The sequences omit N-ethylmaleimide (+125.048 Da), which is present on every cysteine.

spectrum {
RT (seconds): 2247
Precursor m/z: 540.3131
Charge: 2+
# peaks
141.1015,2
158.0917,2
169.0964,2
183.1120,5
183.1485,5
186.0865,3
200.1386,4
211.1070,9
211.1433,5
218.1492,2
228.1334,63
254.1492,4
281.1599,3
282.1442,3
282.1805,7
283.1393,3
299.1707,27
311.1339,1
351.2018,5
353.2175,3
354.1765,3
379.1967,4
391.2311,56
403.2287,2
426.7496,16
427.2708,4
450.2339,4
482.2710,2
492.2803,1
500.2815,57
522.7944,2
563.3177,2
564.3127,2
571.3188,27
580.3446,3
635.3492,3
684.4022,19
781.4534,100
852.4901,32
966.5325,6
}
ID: LNAPLAPGQAK
Posterior probability: 99%
Mods: none
Chemical formula: C48H82N14O14
Calculated mass: 1078.6135 Da
Share of listed intensity explained: 94%
Bonds covered: 8 of 10
Measured neutral mass: 1078.612 Da
Residues the ladder does not order: G8-Q9, A10-K11
Assigned peaks: internal AP-CO at 141.1015, internal NA-CO at 158.0917, internal AP at 169.0964, internal PL-CO at 183.1485, internal NA at 186.0865, a2 at 200.1386, b2-NH3 at 211.1070, internal PL at 211.1433, y2 at 218.1492, b2 at 228.1334, b3-H2O at 281.1599, b3-NH3 at 282.1442, internal APL at 282.1805, internal NAP at 283.1393, b3 at 299.1707, internal APLA at 353.2175, internal APGQ at 354.1765, b4-NH3 at 379.1967, y8++ at 391.2311, y4 at 403.2287, y9++ at 426.7496, b5-NH3 at 492.2803, y5 at 500.2815, b6-NH3 at 563.3177, internal PLAPGQ at 564.3127, y6 at 571.3188, b6 at 580.3446, y7 at 684.4022, y8 at 781.4534, y9 at 852.4901, y10 at 966.5325

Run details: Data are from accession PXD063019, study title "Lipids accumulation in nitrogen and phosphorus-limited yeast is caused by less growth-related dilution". The study's record names Yarrowia lipolytica and Rhodotorula toruloides. The digesting enzyme was trypsin. The data were collected using HCD fragmentation.